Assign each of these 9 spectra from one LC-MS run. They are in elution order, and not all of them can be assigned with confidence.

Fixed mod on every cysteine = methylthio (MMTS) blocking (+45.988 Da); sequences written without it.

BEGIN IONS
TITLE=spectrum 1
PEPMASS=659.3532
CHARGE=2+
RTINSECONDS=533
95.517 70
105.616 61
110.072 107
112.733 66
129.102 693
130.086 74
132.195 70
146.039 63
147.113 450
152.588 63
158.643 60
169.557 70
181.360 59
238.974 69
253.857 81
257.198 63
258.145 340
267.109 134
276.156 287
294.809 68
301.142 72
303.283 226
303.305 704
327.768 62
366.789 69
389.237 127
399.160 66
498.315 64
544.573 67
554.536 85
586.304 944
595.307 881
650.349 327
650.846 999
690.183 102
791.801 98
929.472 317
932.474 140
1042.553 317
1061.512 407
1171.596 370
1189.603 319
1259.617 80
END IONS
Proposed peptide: no confident match

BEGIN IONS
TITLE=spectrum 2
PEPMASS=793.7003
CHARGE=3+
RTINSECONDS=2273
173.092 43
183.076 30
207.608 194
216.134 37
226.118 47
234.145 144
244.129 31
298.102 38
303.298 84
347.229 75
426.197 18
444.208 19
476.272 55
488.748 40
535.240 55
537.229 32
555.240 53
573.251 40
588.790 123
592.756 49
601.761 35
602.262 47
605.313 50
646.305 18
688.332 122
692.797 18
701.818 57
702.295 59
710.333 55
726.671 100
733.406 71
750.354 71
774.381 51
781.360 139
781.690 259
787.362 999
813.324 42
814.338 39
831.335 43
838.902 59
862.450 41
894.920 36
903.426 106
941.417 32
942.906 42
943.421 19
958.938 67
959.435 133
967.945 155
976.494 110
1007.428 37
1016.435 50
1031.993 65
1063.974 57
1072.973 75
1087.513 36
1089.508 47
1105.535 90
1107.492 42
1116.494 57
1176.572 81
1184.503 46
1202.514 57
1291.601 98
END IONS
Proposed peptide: unknown

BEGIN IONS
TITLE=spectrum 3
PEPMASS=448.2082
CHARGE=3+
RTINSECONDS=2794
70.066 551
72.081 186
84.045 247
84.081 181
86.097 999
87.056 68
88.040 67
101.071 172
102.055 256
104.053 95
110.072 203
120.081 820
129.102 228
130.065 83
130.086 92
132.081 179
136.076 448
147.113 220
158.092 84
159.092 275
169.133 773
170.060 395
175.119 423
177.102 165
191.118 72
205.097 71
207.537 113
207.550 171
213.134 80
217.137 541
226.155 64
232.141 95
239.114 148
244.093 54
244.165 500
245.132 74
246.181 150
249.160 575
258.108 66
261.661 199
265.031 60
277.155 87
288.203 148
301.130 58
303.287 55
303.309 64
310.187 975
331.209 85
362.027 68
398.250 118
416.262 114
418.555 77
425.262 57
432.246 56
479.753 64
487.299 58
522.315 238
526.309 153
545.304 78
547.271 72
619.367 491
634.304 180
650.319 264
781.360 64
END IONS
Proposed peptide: WTHEEDEQLR
Confidence in the match: 60%
Peaks accounted for: L/I immonium 86.097, y1 175.119, W immonium 159.092, E immonium 102.055, E-H2O immonium 84.045, H immonium 110.072, Q immonium 101.071, y2 288.203, y3-H2O 398.250, y3 416.262, y1-NH3 158.092, y4 545.304, D immonium 88.040

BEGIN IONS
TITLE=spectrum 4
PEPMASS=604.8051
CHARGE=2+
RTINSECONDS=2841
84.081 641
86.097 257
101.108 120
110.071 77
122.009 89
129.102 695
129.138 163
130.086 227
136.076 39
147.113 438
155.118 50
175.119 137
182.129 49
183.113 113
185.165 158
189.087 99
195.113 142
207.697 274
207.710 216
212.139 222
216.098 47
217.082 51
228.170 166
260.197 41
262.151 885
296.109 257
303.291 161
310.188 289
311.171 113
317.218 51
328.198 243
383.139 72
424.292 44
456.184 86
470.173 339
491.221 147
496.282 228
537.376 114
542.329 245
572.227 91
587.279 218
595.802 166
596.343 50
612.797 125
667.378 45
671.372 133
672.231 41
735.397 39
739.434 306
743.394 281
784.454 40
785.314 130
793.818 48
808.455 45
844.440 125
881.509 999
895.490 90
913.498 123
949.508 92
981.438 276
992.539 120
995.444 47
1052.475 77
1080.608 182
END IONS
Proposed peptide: SKVPLVDSSCK
Confidence in the match: 65%
Peaks accounted for: y1-H2O 129.102, K-NH3 immonium 84.081, y1 147.113, y4 470.173, b7 739.434, y2 296.109, L/I immonium 86.097, y1-NH3 130.086, precursor-H2O++ 595.802, b9 913.498, K immonium 101.108, b9-H2O 895.490, y3 383.139, b8-H2O 808.455
Apparently also in the isolation window: KAQPLEGPAGLK/2 at m/z 604.85, with y2 260.197, y3 317.218, b3 328.198, y6 542.329, b6 667.378, y7 671.372, y8 784.454, y9 881.509, b10 949.508, y11 1080.608

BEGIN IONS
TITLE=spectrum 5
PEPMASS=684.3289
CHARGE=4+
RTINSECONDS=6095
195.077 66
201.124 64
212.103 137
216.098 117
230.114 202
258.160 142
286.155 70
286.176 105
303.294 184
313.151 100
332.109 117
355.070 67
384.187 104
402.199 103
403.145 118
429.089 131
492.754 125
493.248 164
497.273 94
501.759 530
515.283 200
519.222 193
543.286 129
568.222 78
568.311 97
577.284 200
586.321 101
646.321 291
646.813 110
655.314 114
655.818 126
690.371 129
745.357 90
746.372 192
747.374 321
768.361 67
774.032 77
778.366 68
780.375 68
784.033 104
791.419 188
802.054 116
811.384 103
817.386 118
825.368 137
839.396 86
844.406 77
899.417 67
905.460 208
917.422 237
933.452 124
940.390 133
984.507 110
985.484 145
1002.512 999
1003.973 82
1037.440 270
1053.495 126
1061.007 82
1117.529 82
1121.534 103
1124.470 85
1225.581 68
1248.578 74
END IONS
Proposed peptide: unidentified

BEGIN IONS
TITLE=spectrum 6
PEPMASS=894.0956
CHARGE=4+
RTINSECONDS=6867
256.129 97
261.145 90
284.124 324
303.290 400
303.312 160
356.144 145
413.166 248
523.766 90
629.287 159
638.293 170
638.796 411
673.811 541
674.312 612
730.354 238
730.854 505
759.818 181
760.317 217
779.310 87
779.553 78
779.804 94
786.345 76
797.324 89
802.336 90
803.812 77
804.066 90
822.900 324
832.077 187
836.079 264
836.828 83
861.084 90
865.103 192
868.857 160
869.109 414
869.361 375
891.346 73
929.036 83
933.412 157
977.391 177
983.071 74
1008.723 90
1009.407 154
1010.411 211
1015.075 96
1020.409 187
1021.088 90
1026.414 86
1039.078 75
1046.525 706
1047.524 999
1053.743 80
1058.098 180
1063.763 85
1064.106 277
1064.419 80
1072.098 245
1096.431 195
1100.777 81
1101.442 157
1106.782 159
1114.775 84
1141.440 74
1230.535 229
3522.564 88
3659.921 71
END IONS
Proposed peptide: not identified

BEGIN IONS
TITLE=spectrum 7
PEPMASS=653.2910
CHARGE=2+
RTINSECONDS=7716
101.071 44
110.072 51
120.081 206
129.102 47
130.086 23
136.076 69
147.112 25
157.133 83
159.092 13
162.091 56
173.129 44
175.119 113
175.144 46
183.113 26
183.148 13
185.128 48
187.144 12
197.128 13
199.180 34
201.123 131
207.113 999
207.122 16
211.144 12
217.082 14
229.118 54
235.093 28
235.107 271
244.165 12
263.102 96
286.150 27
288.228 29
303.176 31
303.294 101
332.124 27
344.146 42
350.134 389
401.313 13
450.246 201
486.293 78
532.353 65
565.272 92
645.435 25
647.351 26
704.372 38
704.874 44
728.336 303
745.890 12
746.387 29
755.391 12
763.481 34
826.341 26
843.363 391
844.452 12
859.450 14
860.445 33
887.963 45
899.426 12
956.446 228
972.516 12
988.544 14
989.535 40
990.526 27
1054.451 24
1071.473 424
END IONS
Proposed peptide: unassigned

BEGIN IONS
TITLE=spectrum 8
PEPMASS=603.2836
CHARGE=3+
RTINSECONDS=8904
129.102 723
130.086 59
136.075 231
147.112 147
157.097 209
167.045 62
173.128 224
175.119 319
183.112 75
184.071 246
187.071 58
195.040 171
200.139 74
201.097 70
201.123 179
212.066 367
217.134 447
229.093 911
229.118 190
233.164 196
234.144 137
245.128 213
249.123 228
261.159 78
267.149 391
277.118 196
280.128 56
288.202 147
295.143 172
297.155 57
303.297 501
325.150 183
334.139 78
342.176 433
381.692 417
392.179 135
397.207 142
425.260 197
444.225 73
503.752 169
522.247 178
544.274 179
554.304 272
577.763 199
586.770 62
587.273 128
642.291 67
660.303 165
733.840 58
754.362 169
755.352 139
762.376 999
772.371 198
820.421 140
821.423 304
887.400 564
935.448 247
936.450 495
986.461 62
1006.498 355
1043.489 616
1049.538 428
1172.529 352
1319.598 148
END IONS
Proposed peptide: no confident match

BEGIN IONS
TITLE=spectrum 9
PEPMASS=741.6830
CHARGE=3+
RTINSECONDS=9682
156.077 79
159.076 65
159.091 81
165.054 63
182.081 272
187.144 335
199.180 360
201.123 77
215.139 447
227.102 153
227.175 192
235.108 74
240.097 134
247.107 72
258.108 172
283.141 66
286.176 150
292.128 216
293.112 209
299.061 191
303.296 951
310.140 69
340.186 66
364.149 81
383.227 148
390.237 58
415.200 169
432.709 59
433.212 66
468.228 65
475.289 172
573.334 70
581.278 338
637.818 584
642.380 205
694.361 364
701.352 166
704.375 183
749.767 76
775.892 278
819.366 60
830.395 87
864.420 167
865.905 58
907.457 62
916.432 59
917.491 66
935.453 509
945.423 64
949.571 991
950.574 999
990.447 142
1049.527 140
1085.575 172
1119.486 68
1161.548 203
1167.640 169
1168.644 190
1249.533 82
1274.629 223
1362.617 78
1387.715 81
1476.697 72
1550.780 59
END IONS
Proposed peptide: no peptide assigned

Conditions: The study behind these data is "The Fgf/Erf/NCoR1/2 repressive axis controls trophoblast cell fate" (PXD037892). The sample comes from Mus musculus. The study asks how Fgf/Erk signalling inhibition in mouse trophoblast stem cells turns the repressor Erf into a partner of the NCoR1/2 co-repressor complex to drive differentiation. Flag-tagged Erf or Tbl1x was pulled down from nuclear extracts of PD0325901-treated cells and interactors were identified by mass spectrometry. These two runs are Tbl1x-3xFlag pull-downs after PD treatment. Conditions of this sample: strain: TSGFP trophoblast stem cell line; material: trophoblast stem cells; genotype: Tbl1x-3xFlag overexpression; treatment: PD0325901; dose: 3 µM; extract: anti-FLAG co-immunoprecipitation of nuclear extract, on-bead digest; method: Q Exactive HF. Proteolysis: trypsin. Fragmentation was done with HCD.